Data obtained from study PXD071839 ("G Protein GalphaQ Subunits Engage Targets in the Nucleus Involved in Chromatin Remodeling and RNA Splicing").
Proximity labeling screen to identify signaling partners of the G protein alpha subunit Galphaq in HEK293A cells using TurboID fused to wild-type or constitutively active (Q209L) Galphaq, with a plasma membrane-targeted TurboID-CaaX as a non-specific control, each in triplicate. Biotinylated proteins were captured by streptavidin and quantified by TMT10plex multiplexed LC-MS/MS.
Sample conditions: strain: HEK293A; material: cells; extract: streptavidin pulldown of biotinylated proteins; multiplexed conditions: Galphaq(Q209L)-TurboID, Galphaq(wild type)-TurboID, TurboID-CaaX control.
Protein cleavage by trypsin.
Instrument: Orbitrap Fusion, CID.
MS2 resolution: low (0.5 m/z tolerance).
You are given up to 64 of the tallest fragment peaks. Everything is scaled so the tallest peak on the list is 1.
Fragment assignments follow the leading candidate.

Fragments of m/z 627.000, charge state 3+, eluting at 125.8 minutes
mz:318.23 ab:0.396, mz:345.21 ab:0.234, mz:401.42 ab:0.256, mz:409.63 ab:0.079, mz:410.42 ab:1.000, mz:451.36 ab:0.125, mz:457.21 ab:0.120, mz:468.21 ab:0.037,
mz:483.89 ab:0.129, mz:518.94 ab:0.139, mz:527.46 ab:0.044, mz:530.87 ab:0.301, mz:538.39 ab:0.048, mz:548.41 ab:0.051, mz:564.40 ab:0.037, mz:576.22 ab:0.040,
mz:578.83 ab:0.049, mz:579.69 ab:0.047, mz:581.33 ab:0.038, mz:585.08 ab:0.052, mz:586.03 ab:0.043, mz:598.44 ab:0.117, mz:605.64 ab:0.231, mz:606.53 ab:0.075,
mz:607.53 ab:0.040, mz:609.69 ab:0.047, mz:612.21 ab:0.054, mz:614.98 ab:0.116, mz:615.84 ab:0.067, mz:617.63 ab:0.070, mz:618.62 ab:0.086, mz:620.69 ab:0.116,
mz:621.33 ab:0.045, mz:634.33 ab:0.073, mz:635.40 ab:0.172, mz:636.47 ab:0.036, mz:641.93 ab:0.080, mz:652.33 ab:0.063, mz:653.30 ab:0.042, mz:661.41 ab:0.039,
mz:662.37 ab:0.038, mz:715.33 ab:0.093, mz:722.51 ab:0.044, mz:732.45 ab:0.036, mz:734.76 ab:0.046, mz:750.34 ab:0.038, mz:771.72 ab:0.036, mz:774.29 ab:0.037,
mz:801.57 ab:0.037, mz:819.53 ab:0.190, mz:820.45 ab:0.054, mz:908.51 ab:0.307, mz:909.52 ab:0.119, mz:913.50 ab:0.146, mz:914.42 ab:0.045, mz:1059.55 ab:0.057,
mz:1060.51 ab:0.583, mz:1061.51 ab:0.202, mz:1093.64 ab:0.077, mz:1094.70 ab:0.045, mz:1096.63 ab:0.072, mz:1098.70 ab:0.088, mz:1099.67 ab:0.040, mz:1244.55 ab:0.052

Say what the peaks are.
451.36 y_1; 538.39 y_2; 722.51 y_4; 819.53 y_5; 410.42 y_5²⁺; 483.89 y_6²⁺; 913.50 b_5; 457.21 b_5²⁺; 1060.51 b_6; 530.87 b_6²⁺; 715.33 b_10²⁺; 401.42 y_5-H2O²⁺; 732.45 b_4-H2O; 318.23 y_3²⁺ or b_3²⁺; 635.40 y_3 or b_3; 820.45 y_5 13C; 914.42 b_5 13C; 1061.51 b_6 13C

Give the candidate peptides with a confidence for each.
1. [+304.2071]-GIC[+57.0215]DYFPSPSK[+304.2071] | firm, 99%

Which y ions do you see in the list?
y1, y2, y4, y5 and y6.

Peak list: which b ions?
b5, b6 and b10.

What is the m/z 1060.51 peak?
m/z 1060.51: b_6, the first 6 residues (GICDYF), charge 1+.